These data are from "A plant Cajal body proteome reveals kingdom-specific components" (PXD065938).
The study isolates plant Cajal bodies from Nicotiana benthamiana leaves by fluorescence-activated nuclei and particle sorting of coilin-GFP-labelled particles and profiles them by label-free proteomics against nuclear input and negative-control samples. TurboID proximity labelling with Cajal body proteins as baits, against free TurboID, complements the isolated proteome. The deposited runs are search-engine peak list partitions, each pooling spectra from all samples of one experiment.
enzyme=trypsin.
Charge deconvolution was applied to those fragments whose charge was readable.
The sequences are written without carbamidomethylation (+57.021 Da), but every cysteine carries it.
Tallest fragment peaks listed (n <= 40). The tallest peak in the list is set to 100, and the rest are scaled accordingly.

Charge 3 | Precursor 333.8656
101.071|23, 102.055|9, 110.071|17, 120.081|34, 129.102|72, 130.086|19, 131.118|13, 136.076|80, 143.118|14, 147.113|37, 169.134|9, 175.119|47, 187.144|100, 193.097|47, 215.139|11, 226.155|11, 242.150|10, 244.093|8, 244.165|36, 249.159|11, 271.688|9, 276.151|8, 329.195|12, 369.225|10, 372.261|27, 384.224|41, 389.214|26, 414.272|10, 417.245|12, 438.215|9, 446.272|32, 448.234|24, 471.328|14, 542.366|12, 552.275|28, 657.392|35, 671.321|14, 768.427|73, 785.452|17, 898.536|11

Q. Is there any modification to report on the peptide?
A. None.

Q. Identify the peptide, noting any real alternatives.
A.
#1 TLQDAVKPK [0.99]

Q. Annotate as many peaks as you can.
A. a2+ (187.144), y7-NH3+ (768.427), y1-H2O+ (129.102), y7-H2O++ (384.224), y1+ (147.113), y2+ (244.165), y6+ (657.392), y3+ (372.261), imm Q (101.071), y1-NH3+ (130.086), y7+ (785.452), y4+ (471.328), y5+ (542.366), b2+ (215.139), y8+ (898.536), y2-H2O+ (226.155), internal LQ (242.150), y5++ (271.688), internal QD (244.093)

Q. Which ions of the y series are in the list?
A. y1, y2, y3, y4, y5, y6, y7 and y8.